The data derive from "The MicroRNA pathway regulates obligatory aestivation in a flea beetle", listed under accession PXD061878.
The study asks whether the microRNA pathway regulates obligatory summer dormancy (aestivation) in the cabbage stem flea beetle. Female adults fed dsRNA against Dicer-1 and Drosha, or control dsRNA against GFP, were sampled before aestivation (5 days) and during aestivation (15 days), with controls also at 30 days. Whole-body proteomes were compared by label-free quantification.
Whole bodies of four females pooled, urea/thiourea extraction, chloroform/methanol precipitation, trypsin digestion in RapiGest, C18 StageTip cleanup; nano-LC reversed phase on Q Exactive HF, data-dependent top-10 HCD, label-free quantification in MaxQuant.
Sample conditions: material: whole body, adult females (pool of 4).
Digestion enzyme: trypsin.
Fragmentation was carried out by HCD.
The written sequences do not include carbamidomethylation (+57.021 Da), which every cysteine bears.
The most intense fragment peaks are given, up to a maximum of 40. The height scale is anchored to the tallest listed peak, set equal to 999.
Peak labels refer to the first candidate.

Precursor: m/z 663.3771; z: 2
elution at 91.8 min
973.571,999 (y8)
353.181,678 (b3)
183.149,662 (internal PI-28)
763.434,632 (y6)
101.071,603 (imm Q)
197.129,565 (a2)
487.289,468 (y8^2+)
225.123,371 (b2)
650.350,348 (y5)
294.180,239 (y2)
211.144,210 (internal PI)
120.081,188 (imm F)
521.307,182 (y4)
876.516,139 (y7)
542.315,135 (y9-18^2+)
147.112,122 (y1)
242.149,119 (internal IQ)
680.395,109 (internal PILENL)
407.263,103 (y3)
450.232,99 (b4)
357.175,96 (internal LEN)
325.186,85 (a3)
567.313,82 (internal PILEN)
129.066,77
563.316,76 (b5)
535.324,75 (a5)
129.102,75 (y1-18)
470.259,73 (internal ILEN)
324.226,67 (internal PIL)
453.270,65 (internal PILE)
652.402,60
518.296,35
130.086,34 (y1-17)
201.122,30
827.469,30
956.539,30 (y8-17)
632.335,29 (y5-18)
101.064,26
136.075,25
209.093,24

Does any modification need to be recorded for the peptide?
Yes, this peptide carries cyclisation to pyroglutamate on the N-terminus.

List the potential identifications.
- [-17.0265]-QIQPILENLFK (firm, 99%)

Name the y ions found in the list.
y1, y2, y3, y4, y5, y6, y7 and y8.